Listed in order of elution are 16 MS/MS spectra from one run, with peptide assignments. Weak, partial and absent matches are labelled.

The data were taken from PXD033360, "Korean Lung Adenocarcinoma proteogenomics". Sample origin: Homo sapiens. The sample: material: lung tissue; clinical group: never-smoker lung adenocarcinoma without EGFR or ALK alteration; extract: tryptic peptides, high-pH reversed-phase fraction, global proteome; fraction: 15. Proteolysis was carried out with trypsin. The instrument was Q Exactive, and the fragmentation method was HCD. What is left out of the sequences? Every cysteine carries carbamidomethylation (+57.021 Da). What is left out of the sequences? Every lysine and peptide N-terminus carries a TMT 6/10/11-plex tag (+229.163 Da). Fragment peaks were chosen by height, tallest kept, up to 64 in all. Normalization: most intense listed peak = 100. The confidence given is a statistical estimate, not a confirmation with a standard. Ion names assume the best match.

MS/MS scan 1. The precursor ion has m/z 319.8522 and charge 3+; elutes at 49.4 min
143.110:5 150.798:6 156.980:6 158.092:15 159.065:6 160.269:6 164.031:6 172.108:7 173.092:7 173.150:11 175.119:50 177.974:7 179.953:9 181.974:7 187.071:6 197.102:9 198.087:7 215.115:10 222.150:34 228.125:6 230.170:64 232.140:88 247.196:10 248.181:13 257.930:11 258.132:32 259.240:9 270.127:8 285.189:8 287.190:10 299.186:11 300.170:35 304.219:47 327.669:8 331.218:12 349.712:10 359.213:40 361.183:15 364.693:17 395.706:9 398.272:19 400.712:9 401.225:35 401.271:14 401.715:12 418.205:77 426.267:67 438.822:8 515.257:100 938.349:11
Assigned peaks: 515.257: y_5, 232.140: y_2, 418.205: y_4, 426.267: b_2-17, 230.170: cleaved tag, 175.119: y_1, 222.150: b_2^2, 258.132: y_5^2, 158.092: y_1-17, 361.183: y_3, 299.186: b_4^2, 287.190: b_1, 215.115: y_2-17, 327.669: y_6-17^2, 187.071: internal GE
Hits:
* GRPGEGR [95%]

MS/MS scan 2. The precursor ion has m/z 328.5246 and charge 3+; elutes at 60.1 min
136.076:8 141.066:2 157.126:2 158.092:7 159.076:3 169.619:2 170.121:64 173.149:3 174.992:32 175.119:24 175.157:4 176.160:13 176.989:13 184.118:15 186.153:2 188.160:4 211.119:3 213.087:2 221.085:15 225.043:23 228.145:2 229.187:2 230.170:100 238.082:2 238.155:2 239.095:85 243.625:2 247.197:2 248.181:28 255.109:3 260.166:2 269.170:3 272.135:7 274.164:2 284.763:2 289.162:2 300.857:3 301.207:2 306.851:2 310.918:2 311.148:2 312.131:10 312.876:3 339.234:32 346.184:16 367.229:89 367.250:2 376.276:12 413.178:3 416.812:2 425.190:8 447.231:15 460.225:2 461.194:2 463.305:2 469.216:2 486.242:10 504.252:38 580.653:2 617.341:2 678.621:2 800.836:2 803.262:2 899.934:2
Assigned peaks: 230.170: cleaved tag, 367.229: b_1, 504.252: y_5, 339.234: a_1, 175.119: y_1, 346.184: y_3, 447.231: y_4, 184.118: b_1^2, 486.242: y_5-18, 272.135: y_2-17, 158.092: y_1-17, 269.170: b_3^2, 243.625: y_5-18^2, 289.162: y_2, 617.341: y_6, 260.166: b_3-18^2
Hits:
* HLGTGNR [95%]

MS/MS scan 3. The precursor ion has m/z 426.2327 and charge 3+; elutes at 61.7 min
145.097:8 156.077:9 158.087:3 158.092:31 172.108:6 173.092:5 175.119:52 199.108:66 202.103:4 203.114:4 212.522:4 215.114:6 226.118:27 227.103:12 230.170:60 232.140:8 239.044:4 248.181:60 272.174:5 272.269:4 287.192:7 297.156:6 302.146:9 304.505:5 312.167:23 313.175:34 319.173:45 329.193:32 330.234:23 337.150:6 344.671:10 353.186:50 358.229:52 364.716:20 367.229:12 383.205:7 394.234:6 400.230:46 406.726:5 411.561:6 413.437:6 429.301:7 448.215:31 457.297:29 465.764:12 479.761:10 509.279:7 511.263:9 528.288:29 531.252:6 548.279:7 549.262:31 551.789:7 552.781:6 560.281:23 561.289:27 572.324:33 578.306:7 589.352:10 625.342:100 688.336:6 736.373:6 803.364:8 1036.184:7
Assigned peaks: 230.170: cleaved tag, 358.229: b_2, 175.119: y_1, 353.186: y_6^2, 319.173: y_3, 572.324: b_4, 448.215: y_4, 549.262: y_5, 158.092: y_1-17, 457.297: b_3, 330.234: a_2, 364.716: b_5^2, 344.671: y_6-17^2, 479.761: b_7^2, 302.146: y_3-17, 803.364: y_7-17, 232.140: y_2, 429.301: a_3, 287.192: b_1, 551.789: b_9^2, 688.336: y_6-17, 215.114: y_2-17, 531.252: y_5-18, 406.726: b_6-17^2
Hits:
* GAVDRTESGR [99%]

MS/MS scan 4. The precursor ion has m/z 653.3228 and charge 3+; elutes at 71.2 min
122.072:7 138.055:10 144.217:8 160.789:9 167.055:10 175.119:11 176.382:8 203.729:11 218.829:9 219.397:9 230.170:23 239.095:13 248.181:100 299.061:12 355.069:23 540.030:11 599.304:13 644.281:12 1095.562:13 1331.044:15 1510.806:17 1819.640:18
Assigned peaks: -
Hits: unknown

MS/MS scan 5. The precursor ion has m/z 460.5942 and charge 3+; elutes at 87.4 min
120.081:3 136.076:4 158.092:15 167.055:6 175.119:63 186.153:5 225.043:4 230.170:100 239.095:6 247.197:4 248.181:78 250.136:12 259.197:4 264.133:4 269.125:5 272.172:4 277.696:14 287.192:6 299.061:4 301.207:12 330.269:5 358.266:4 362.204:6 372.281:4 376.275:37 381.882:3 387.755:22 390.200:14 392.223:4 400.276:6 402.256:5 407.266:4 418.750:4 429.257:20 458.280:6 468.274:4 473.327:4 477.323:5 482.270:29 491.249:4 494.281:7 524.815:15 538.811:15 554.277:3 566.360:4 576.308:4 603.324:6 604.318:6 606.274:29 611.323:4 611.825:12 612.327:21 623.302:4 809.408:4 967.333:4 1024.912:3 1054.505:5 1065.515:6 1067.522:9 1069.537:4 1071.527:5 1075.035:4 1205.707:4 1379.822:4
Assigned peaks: 230.170: cleaved tag, 175.119: y_1, 606.274: b_3, 482.270: b_4^2, 387.755: y_4^2, 538.811: b_5^2, 158.092: y_1-17, 390.200: b_1, 362.204: a_1, 491.249: b_2
Hits:
* CTDKLER [85%]

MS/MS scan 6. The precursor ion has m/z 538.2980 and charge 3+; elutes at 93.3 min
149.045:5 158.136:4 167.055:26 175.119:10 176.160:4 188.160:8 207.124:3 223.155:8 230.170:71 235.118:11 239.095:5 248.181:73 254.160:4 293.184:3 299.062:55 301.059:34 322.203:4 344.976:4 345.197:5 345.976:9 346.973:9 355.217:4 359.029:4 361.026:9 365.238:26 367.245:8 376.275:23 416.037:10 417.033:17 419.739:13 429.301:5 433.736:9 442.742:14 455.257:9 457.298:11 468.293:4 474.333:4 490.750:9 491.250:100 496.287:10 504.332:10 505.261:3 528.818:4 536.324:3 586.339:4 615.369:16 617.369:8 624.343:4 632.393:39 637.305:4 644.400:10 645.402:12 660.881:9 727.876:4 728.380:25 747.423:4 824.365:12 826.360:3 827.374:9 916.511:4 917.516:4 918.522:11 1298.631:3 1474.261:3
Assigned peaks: -
Hits: unknown

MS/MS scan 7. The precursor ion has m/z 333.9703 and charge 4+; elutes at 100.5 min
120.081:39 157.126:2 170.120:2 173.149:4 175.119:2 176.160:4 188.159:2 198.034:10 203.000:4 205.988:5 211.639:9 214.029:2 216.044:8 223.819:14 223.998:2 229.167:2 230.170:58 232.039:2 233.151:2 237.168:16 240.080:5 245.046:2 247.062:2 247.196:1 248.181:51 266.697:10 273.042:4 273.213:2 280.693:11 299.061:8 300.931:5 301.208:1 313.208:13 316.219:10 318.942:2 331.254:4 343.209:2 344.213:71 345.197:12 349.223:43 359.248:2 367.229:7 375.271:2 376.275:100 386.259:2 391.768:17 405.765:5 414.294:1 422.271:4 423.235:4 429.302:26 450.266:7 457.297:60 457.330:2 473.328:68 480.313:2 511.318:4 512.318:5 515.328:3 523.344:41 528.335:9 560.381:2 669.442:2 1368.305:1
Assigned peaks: -
Hits: unidentified

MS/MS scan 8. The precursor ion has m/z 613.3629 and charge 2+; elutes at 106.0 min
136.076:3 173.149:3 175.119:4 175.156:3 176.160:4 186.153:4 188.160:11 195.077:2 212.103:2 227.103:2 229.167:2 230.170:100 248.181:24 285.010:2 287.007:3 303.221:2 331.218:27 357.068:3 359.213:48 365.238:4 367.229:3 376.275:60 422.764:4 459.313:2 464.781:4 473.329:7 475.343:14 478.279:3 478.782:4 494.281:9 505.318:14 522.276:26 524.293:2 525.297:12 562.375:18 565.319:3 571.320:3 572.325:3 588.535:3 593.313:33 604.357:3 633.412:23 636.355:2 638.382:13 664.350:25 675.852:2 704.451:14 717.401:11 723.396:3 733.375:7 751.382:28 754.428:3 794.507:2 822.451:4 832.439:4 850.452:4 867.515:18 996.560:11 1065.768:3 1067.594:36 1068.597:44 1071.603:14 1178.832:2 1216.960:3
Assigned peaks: -
Hits: not identified

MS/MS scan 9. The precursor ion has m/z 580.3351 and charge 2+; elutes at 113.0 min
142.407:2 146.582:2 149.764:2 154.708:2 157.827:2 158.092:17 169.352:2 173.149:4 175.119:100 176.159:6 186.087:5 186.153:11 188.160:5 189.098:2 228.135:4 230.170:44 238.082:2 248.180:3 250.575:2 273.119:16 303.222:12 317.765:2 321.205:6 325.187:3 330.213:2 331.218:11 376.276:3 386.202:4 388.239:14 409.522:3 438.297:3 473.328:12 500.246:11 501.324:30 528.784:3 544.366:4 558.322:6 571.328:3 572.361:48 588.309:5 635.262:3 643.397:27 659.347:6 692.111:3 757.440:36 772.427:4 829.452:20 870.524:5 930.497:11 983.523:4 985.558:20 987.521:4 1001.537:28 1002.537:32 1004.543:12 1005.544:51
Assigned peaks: -
Hits: no confident match

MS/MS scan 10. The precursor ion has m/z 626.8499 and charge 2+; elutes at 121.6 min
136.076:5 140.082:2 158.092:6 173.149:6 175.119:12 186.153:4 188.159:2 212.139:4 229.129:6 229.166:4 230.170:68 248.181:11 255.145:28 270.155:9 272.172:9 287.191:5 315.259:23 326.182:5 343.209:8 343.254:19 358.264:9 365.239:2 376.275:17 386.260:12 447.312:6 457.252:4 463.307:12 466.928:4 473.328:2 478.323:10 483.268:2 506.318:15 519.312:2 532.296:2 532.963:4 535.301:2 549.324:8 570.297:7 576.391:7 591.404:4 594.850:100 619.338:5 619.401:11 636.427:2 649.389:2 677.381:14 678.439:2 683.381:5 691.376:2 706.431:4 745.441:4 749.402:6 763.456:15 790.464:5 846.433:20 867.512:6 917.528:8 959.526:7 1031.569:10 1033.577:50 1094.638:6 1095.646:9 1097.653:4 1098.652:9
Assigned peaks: -
Hits: no peptide assigned
Seems to contain ions of: GVYQISK/2 at m/z 626.89, with 376.275: y_1, 386.260: b_2, 463.307: y_2, 549.324: b_3, 576.391: y_3, 677.381: b_4, 790.464: b_5, 867.512: y_5

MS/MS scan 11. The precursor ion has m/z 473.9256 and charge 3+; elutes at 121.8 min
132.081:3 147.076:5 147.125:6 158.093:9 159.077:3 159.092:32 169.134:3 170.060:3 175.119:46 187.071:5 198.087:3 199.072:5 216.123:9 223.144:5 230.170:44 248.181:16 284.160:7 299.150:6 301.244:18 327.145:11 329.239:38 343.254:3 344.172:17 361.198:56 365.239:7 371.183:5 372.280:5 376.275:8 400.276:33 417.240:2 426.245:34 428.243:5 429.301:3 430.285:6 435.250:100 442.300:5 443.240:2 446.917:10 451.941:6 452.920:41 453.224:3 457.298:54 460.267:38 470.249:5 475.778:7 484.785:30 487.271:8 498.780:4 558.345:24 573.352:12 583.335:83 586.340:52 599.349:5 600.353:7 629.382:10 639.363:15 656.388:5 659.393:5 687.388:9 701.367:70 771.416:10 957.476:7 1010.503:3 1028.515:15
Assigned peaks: -
Hits: unassigned

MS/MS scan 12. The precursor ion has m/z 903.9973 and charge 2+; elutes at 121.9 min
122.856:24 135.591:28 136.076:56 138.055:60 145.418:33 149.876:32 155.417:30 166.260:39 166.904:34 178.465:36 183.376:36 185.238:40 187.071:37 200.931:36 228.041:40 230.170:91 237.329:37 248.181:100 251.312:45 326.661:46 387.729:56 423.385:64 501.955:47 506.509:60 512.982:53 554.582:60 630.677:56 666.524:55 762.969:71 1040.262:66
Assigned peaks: -
Hits: not identified

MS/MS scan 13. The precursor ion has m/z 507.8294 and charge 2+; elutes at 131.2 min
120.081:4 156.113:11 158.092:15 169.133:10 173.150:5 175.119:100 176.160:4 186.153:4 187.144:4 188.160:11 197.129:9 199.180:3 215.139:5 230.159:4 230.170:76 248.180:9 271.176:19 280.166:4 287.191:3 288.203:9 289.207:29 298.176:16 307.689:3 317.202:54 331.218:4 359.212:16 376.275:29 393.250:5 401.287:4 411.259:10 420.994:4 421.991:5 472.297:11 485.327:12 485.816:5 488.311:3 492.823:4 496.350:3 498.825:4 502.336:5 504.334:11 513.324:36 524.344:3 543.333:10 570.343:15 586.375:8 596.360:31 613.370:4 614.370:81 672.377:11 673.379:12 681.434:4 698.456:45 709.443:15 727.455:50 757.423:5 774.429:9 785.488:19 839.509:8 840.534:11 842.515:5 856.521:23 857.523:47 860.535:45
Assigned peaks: 175.119: y_1, 614.370: b_4, 230.170: cleaved tag, 317.202: b_1, 727.455: b_5, 698.456: y_6, 513.324: b_3, 596.360: b_4-18, 289.207: a_1, 271.176: y_2-17, 298.176: internal PVT, 158.092: y_1-17, 709.443: b_5-18, 485.327: a_3, 840.534: b_6, 169.133: internal PV-28, 411.259: internal PVTL, 197.129: internal PV, 288.203: y_2, 586.375: a_4, 502.336: y_4, 215.139: internal TL, 280.166: internal PVT-18, 681.434: y_6-17, 187.144: internal TL-28, 498.825: parent-18^2, 401.287: y_3, 524.344: internal PVTLL
Hits:
* SPVTLLR [65%]

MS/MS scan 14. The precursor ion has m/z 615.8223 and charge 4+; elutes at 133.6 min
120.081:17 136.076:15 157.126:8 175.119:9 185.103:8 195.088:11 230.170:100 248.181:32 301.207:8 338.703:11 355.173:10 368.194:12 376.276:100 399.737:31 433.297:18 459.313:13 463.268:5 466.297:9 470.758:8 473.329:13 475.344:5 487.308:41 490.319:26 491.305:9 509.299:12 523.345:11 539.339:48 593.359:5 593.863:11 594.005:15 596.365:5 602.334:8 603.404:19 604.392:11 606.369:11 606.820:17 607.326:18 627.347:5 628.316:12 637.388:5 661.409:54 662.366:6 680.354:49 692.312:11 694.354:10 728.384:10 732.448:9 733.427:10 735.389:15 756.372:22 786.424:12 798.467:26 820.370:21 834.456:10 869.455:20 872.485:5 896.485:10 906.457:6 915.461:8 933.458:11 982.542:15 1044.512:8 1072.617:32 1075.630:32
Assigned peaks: -
Hits: unassigned
Seems to contain ions of: AEM[+15.9949]DQILHGLDK/3 at m/z 615.34, with 376.276: y_1, 491.305: y_2, 661.409: y_4, 692.312: b_4, 798.467: y_5, 820.370: b_5, 933.458: b_6

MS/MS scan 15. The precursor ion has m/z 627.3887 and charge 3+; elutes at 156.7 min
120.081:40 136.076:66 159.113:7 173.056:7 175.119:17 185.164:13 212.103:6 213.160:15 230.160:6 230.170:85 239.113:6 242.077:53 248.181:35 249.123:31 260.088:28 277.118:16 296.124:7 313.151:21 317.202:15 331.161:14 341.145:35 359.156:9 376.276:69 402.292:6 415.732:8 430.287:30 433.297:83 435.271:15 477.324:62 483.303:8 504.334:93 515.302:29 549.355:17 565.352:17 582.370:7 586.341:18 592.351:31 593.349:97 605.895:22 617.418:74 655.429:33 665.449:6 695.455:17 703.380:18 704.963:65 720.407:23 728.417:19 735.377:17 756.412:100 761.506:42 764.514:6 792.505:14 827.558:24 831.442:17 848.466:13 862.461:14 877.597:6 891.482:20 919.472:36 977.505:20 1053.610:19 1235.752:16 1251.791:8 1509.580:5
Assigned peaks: -
Hits: none found

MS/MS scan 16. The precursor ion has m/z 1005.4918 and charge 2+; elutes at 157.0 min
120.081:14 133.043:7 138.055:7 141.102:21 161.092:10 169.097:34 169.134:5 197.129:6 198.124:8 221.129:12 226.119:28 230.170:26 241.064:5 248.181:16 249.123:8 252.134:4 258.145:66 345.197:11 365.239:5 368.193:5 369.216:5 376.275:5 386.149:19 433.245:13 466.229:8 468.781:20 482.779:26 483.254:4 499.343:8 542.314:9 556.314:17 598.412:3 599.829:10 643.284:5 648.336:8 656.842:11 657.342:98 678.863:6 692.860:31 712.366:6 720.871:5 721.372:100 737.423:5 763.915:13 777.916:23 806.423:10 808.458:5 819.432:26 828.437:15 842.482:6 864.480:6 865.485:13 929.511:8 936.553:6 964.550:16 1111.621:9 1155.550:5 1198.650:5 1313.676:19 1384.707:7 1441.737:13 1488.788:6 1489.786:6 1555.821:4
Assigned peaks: -
Hits: unidentified